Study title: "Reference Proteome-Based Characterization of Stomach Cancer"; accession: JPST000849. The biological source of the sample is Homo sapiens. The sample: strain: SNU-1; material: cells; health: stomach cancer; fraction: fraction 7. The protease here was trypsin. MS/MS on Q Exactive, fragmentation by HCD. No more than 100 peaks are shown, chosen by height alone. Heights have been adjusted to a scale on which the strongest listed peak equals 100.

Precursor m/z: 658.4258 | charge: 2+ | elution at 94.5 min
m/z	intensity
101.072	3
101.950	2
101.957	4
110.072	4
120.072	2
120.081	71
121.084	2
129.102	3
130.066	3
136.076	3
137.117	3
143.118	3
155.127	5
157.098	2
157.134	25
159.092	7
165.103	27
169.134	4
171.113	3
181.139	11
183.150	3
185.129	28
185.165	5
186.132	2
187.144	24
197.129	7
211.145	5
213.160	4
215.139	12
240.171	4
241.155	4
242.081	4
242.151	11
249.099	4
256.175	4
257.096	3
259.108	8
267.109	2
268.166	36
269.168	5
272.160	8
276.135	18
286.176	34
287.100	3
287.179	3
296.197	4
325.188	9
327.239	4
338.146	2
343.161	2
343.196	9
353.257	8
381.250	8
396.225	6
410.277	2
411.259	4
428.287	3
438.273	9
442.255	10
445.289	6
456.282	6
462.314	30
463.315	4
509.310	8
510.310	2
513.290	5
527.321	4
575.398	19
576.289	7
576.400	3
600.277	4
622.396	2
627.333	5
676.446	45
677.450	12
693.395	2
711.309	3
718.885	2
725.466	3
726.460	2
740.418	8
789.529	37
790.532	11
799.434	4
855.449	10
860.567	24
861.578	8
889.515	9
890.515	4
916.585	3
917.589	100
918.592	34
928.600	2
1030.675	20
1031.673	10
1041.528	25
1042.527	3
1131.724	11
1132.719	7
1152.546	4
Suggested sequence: ALTLGALTLPLAR[Label:13C(6)] (near certain, 99%)
Mods: a heavy SILAC label on R13
Elemental formula: C54[13C]6H108N16O16
Error: +3.0 ppm
Explained intensity: 64%
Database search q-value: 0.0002
From protein: Extended synaptotagmin-1 (ESYT1, Q9BSJ8)
Location: 551-563
Order taken from the database: A1-L2, P10-A12
What each peak is:
181.139,y1+ +R[Label:13C(6)]
462.314,y4+ +PLA
575.398,y5+ +L
676.446,y6+ +T
789.529,y7+ +L
860.567,y8+ +A
917.589,y9+ +G
1030.675,y10+ +L
1131.724,y11+ +T
185.129,b2+ +AL
286.176,b3+ +T
456.282,b5+ +LG
527.321,b6+ +A
445.289,y4-NH3+
268.166,b3-H2O+
381.250,b4-H2O+
438.273,b5-H2O+
509.310,b6-H2O+
622.396,b7-H2O+
157.134,a2+
428.287,a5+
143.118,int. LG-CO
171.113,int. LG
183.150,int. LP-CO
187.144,int. LT-CO
197.129,int. LT-H2O
211.145,int. LP
215.139,int. LT
242.151,int. LGA
272.160,int. TLG
343.196,int. TLGA
186.132,b2+ isotope
269.168,b3-H2O+ isotope
287.179,b3+ isotope
463.315,y4+ isotope
510.310,b6-H2O+ isotope
576.400,y5+ isotope
677.450,y6+ isotope
790.532,y7+ isotope
861.578,y8+ isotope
918.592,y9+ isotope
1031.673,y10+ isotope
1132.719,y11+ isotope